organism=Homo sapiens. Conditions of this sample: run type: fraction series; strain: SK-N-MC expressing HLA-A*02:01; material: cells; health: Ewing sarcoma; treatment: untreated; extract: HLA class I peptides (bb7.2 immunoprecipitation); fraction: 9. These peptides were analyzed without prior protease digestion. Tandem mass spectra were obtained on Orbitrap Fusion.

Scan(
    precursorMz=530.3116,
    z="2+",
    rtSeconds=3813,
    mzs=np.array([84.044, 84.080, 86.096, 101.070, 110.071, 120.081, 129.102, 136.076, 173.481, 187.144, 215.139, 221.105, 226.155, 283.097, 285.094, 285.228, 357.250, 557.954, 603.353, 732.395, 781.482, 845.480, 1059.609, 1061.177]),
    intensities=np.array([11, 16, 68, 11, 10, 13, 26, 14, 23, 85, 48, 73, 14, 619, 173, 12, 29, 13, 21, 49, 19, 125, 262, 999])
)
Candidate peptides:
* TLIEVM[Oxidation]PKI	99%
Mods: oxidation on M6 | Theoretical neutral mass: 1058.6046 Da | Mass error: +3.8 ppm | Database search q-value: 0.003 | Protein match: Cytoplasmic FMR1-interacting protein 2 (CYFIP2, Q96F07) | Taxon: Homo sapiens | Measured neutral mass: 1058.609 Da
Peaks accounted for: Imm-E-18 = 84.04, Imm-K-17 = 84.08, Imm-L/I = 86.10, a2 = 187.14, b2 = 215.14, y3 = 357.25, y5 = 603.35, y6 = 732.40, y7-64 = 781.48, y7 = 845.48, prec = 1059.61